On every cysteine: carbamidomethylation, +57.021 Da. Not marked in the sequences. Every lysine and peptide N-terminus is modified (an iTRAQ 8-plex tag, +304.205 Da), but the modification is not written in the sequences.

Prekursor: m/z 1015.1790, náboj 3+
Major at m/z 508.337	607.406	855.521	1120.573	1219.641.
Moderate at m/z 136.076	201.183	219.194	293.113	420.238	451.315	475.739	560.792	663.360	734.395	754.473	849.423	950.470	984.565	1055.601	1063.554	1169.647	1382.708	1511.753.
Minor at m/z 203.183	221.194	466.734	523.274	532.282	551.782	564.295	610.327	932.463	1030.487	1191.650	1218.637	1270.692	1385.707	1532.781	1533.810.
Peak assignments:
451.315,y(1) +K
508.337,y(2) +G
607.406,y(3) +V
754.473,y(4) +F
855.521,y(5) +T
984.565,y(6) +E
1055.601,y(7) +A
1169.647,y(8) +N
1270.692,y(9) +T
1385.707,y(10) +D
1532.781,y(11) +F
420.238,b(1) +D
564.295,b(3) +GS
663.360,b(4) +V
734.395,b(5) +A
849.423,b(6) +D
950.470,b(7) +T
1063.554,b(8) +L
1120.573,b(9) +G
1219.641,b(10) +V
1382.708,b(11) +Y
1511.753,b(12) +E
932.463,b(7)-H2O
1191.650,a(10)
293.113,int(YE)
136.076,Imm-Y
Assignment: DGSVADTLGVYEFDTNAETFVGK
Confidence: very high
Competing matches: none
Share of listed intensity explained: 79% | Backbone bonds with an ion: 21 of 22 | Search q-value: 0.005 | Protein: Iron starvation induced protein (ISIP1, B7GA90) | Taxon: Phaeodactylum tricornutum | Measured neutral mass: 3042.515 Da | Cleavage: one end was not made by the enzyme

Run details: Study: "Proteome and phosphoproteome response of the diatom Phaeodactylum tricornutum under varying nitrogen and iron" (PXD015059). Sample from Phaeodactylum tricornutum. Recorded for this sample: material: cells. Digestion enzyme: trypsin. Mass spectrometer used: LTQ Orbitrap Velos.